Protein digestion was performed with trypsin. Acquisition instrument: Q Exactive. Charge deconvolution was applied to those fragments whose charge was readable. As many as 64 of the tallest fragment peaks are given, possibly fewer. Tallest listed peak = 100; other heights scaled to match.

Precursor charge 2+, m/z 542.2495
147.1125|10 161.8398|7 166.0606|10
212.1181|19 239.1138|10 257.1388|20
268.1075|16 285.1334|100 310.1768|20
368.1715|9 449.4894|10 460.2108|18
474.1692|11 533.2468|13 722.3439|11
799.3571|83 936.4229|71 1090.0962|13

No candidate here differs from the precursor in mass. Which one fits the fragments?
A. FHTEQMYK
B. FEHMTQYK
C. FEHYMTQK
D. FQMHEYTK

A. The b and y ions that match come to 5 for A, 3 for B, 2 for C and 2 for D.

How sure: near certain, 98%
Annotation: y1 147.1125, y2 310.1768, y6 799.3571, y7 936.4229, b2 285.1334, b3-H2O 368.1715, a2 257.1388, precursor-H2O²⁺ 533.2468, HT internal 239.1138